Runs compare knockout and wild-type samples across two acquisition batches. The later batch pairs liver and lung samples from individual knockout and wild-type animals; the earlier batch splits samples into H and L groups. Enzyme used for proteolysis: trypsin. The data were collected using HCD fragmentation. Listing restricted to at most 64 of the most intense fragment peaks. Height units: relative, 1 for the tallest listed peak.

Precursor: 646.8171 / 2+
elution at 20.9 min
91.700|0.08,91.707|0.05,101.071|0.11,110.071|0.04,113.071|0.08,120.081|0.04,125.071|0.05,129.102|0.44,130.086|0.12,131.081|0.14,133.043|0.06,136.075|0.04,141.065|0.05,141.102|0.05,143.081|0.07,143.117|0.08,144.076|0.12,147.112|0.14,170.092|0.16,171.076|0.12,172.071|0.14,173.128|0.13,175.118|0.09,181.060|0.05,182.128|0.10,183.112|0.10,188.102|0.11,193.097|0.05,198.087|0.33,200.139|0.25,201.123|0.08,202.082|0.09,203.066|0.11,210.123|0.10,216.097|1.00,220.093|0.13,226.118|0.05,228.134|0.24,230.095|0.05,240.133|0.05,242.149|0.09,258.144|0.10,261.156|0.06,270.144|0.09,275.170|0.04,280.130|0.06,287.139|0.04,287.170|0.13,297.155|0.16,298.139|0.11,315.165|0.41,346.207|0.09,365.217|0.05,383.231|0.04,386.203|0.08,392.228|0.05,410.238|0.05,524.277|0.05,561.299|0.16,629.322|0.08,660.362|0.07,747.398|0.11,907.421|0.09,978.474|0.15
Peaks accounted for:
ion	m/z
b2	216.097
y1-18	129.102
b3	315.165
b2-18	198.087
GVA internal	228.134
b3-18	297.155
y5	561.299
a1	131.081
y1	147.112
a3	287.170
y1-17	130.086
Q immonium	101.071
a2	188.102
y7	747.398
y2-17	258.144
y3	346.207
y8	907.421
b4	386.203
y6	660.362
C(cam) immonium	133.043
y2	275.170
Peptide candidates:
* (cam)-TGVAC(cam)SVSQAQK (70%)
Observed mass: 1291.620 Da